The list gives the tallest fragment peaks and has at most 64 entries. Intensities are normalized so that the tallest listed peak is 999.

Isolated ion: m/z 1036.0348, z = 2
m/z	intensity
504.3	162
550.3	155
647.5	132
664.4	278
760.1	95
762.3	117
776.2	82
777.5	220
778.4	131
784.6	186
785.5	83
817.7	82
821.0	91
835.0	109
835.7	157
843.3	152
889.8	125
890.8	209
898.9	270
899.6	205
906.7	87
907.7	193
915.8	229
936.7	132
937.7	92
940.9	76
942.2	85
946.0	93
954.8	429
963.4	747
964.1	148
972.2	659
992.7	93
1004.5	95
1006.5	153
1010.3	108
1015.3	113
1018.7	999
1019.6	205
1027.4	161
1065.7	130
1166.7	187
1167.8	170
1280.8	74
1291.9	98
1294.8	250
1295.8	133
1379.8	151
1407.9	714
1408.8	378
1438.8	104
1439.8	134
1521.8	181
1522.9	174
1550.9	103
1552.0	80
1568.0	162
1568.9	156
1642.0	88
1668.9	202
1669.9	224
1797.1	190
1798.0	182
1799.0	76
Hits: {"KLFDEFRETQINFQQK": "secure"}
PTMs: none
Molecular formula: C94H143N25O28
Calculated mass: 2070.0534 Da
Mass error: +0.8 ppm
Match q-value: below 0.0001
Protein match: UPF0342 protein NWMN_1737 (NWMN_1737, A6QI27)
Species: Staphylococcus aureus
Observed mass: 2070.055 Da
Fragment assignments:
y5-NH3	647.5
y5	664.4
y6	777.5
y6 iso1	778.4
y12^2	784.6
y14^2	915.8
b7	936.7
b7 iso1	937.7
b15^2 or y15-H2O^2	963.4
y15^2	972.2
y8	1006.5
prec-H2O^2	1027.4
b8	1065.7
b9	1166.7
b9 iso1	1167.8
y10	1291.9
b10	1294.8
b10 iso1	1295.8
a11	1379.8
b11	1407.9
b11 iso1	1408.8
y11	1438.8
b12	1521.8
b12 iso1	1522.9
y12-NH3	1550.9
y12-NH3 iso1	1552.0
y12	1568.0
y12 iso1	1568.9
b13	1668.9
b13 iso1	1669.9
b14	1797.1
b14 iso1	1798.0

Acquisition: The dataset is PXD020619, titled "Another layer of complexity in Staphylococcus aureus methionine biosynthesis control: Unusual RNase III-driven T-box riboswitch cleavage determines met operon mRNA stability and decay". Source species: Staphylococcus aureus subsp. aureus str. Newman. The protein sample was treated with trypsin for digestion. Fragmentation used: CID. Fragments were measured at unit resolution, so match them within 0.5 m/z.